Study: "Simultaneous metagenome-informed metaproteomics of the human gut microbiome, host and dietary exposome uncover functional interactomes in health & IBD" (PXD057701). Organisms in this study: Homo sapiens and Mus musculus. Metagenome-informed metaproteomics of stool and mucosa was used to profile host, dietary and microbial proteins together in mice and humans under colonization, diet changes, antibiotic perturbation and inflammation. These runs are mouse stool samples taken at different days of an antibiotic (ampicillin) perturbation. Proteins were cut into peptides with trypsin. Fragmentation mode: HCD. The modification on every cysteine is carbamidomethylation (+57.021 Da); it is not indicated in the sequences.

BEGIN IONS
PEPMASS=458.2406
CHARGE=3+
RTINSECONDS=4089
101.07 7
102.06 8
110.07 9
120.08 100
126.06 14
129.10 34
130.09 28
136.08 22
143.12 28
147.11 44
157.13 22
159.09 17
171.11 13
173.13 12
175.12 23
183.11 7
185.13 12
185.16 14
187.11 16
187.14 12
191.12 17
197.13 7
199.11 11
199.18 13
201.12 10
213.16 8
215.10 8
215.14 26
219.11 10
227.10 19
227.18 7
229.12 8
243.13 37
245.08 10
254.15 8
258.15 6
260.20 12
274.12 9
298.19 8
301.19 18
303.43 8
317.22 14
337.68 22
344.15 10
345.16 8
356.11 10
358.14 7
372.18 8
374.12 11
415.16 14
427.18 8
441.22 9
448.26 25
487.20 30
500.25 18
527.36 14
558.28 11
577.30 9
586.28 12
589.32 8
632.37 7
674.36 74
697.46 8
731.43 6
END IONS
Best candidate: LEEDVLPEMGIK - very strong
Calculated mass: 1371.6956 Da
Precursor error: +3.2 ppm
Explained intensity: 43%
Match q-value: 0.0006
Source protein: Serine protease inhibitor A3K (Serpina3k, P07759)
Protein positions: 323-334
Species: Mus musculus
Measured neutral mass: 1371.700 Da
Fragment ions:
- 102.06: immonium E
- 129.10: y_1-H2O
- 130.09: y_1-NH3
- 147.11: y_1
- 215.14: a_2
- 243.13: b_2
- 260.20: y_2
- 317.22: y_3
- 337.68: y_6++
- 344.15: int(EDV)
- 356.11: int(EED-H2O)
- 358.14: int(PEM)
- 372.18: b_3
- 374.12: int(EED)
- 415.16: int(PEMG)
- 448.26: y_4
- 487.20: b_4
- 558.28: a_5
- 577.30: y_5
- 586.28: b_5
- 674.36: y_6